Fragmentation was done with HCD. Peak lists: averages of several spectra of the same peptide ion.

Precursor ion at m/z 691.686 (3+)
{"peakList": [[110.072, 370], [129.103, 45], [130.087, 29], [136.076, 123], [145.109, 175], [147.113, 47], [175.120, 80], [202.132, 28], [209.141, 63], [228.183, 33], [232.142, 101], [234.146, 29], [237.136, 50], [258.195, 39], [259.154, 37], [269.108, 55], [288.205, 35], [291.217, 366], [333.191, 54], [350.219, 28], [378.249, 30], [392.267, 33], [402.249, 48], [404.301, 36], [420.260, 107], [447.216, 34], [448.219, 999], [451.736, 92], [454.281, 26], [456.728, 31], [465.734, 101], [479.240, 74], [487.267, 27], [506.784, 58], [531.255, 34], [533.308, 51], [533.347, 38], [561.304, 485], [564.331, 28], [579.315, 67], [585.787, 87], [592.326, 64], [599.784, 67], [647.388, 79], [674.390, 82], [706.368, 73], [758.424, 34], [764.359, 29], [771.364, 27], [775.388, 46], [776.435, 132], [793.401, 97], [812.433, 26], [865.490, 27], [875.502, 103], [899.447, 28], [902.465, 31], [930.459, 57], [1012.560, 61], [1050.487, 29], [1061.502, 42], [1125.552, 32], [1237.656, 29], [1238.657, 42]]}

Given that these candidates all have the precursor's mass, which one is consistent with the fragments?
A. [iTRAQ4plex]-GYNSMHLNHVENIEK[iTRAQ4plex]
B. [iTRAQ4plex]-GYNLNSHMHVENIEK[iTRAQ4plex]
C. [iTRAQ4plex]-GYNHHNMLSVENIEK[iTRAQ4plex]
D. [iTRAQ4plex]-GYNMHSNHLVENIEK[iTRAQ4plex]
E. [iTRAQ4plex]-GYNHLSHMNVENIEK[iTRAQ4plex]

Answer: B

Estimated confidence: confident
Fragment annotation: 291.217 y1, 420.260 y2, 533.347 y3, 647.388 y4, 776.435 y5, 875.502 y6, 1012.560 y7, 506.784 y7++, 202.132 b1, 479.240 b3, 592.326 b4, 706.368 b5, 793.401 b6, 930.459 b7, 465.734 b7++, 1061.502 b8, 531.255 b8++, 599.784 b9++, 402.249 y2-H2O, 758.424 y5-H2O, 775.388 b6-H2O, 456.728 b7-H2O++, 564.331 a4, 902.465 a7, 209.141 int HV-CO, 237.136 int HV, 269.108 int HM, 110.072 immonium H, 136.076 immonium Y, 145.109 cleaved tag